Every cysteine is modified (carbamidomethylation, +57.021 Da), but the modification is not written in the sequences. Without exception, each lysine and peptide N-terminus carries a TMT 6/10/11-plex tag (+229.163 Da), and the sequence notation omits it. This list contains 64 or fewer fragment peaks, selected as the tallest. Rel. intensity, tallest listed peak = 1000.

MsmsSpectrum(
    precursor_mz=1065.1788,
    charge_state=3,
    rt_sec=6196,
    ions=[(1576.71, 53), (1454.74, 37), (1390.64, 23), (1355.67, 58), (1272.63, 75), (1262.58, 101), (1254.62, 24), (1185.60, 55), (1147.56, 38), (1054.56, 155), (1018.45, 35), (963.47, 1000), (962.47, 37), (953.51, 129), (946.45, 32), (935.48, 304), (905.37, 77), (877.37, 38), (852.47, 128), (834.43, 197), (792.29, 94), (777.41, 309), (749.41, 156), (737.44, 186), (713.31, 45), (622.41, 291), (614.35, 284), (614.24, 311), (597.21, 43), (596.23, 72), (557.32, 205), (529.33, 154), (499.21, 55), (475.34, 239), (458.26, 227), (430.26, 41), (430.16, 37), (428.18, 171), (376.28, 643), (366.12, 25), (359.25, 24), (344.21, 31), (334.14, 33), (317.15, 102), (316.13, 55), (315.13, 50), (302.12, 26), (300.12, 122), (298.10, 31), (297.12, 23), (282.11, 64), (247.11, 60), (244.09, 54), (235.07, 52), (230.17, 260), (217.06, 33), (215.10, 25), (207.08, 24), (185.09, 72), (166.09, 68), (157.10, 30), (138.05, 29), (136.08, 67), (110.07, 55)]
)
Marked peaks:
y1: 376.28
y2: 475.34
y3: 622.41
y4: 737.44
y5: 852.47
y6: 953.51
y7: 1054.56
y8: 1185.60
y9: 1272.63
b2: 344.21
b3: 458.26
b4: 557.32
b5: 614.35
b6: 777.41
b7: 834.43
b8: 963.47
b10: 1147.56
b11: 1262.58
b12: 1390.64
b14: 1576.71
y1-NH3: 359.25
y9-H2O: 1254.62
y10-CH4SO: 1355.67
y11-CH4SO: 1454.74
b8-NH3: 946.45
a3: 430.26
a4: 529.33
a6: 749.41
a8: 935.48
int. VG: 157.10
int. PS: 185.09
int. M(+15.99)S-CO: 207.08
int. DV: 215.10
int. M(+15.99)S-H2O: 217.06
int. M(+15.99)S: 235.07
int. DQ: 244.09
int. VM(+15.99): 247.11
int. PSD-H2O: 282.11
int. PSD: 300.12
int. DQA: 315.13
int. VM(+15.99)S-H2O: 316.13
int. VM(+15.99)S: 334.14
int. M(+15.99)SM: 366.12
int. PSDQ: 428.18
int. DQAD: 430.16
int. PSDQA: 499.21
int. PSDQAD: 614.24
Y immonium: 136.08
cleaved tag: 230.17
Sequence: GGNVGYGEPSDQADVVM(+15.99)SMTTDDFVK (0.99)
Mods: oxidation on M17 | Error: +4.7 ppm | Matched intensity: 90% | Protein: Hydroxysteroid dehydrogenase-like protein 2 (HSDL2, Q6YN16) | Species: Homo sapiens

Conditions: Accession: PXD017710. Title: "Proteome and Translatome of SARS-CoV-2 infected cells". The sample was taken from Homo sapiens. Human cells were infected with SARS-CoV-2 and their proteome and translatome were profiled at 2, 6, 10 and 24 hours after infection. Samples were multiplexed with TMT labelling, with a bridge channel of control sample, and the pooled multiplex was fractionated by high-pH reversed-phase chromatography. Sample details: run type: fraction series; material: cells; fraction: 3. Peptides were generated by digestion with trypsin. Setup: Q Exactive HF, HCD.